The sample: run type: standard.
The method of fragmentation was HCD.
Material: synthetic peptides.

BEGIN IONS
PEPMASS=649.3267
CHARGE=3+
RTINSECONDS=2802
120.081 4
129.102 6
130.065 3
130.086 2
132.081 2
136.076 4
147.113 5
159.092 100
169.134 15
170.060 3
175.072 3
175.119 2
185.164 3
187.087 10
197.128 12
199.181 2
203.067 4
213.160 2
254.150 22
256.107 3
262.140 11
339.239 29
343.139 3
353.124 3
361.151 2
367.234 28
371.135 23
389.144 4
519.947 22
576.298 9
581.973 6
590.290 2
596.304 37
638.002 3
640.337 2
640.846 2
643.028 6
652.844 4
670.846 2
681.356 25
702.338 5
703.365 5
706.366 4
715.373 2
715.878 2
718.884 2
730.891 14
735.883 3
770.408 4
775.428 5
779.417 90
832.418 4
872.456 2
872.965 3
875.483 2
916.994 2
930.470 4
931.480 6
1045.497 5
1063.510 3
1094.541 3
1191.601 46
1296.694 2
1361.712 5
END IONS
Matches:
* DSWPVGLPYVEIRGDDK (0.99)
Formula: C88H132N22O28
Precursor mass error: +0.1 ppm
Share of listed intensity explained: 79%
Measured neutral mass: 1944.958 Da
Fragment matches:
y1-18: 129.102
y1-17: 130.086
imm. Y: 136.076
y1: 147.113
imm. W: 159.092
internal PV-28: 169.134
a2: 175.072
internal PV: 197.128
b2: 203.067
internal PVG: 254.150
y2: 262.140
a3: 361.151
internal PVGL: 367.234
b3-18: 371.135
b3: 389.144
y14^3+: 519.947
y15^3+: 581.973
y5: 590.290
y10^2+: 596.304
y11^2+: 652.844
y12^2+: 681.356
y13^2+: 730.891
y14-18^2+: 770.408
y14^2+: 779.417
y7: 832.418
y15^2+: 872.456
y15^2+ isotope: 872.965
y8: 931.480
y9: 1094.541
y10: 1191.601
y12: 1361.712